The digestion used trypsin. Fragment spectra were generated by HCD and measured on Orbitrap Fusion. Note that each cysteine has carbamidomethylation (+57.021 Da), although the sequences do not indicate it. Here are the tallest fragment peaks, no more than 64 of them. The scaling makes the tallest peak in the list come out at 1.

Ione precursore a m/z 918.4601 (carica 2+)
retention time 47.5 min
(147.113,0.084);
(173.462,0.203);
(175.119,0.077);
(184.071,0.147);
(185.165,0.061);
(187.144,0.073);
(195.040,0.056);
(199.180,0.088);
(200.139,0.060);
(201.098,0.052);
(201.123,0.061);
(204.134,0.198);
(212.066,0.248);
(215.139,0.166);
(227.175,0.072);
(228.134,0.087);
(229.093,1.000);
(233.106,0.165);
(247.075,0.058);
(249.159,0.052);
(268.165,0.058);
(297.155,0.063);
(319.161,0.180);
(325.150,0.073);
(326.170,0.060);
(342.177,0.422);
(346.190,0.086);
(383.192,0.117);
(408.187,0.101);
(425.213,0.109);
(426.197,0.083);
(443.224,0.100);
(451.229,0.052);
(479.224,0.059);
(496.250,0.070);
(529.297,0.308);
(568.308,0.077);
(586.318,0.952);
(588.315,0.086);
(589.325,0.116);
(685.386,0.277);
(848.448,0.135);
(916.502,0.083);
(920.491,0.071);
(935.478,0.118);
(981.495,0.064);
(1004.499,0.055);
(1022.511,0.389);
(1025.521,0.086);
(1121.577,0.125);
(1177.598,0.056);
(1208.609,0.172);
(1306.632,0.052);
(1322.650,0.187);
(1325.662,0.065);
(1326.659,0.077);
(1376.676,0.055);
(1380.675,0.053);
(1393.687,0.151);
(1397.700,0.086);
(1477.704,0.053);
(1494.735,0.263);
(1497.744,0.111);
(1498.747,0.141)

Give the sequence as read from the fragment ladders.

The precursor's neutral mass is 1834.906 Da, given m/z 918.4601 and charge 2+.

y ladder, read from the C-terminal end, beginning with water plus a proton (19.018):
y1 147.113: +128.095 = K
y2 204.134: +57.021 = G
y3 319.161: +115.027 = D
y5 529.297: +210.136 = perhaps L/I + P (order unknown)
y6 586.318: +57.021 = G
y7 685.386: +99.068 = V
y8 848.448: +163.062 = Y
y9 935.478: +87.030 = S
y10 1022.511: +87.033 = S
y11 1121.577: +99.066 = V
y12 1208.609: +87.032 = S
y13 1322.650: +114.041 = N
y14 1393.687: +71.037 = A
y15 1494.735: +101.048 = T
Gap between the last y ion and the whole peptide (MH+): 341.18 = residues left unassigned

b ladder, starting at 1.007 for a proton, read from the N-terminus:
b2 229.093: +228.086 = perhaps M + P, or N + N (order unknown)
b3 342.177: +113.084 = L/I
b4 443.224: +101.047 = T

So far the sequence reads [228.086]LTANSVSSYVG[210.136]DGK, with masses in place of the unread parts. Leu and Ile weigh the same, so both are written L.

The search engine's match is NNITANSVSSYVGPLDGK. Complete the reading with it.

- NN: calculated 228.086, observed 228.086
- PL: calculated 210.137, observed 210.136
Total: 1834.906 Da calculated, 1834.906 Da from the precursor.

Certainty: secure, 99%
Peaks accounted for:
y1 147.113
IT-CO internal 187.144
NI-CO internal 200.139
a2 201.098
y2 204.134
b2-NH3 212.066
IT internal 215.139
NI internal 228.134
b2 229.093
GPL internal 268.165
y3 319.161
b3-NH3 325.150
PLD internal 326.170
b3 342.177
GPLD internal 383.192
b4-H2O 425.213
b4-NH3 426.197
b4 443.224
b5-H2O 496.250
y5 529.297
y6-H2O 568.308
y6 586.318
y7 685.386
y8 848.448
y9 935.478
y10-H2O 1004.499
y10 1022.511
y11 1121.577
y12 1208.609
y13 1322.650
y14-NH3 1376.676
y14 1393.687
y15-NH3 1477.704
y15 1494.735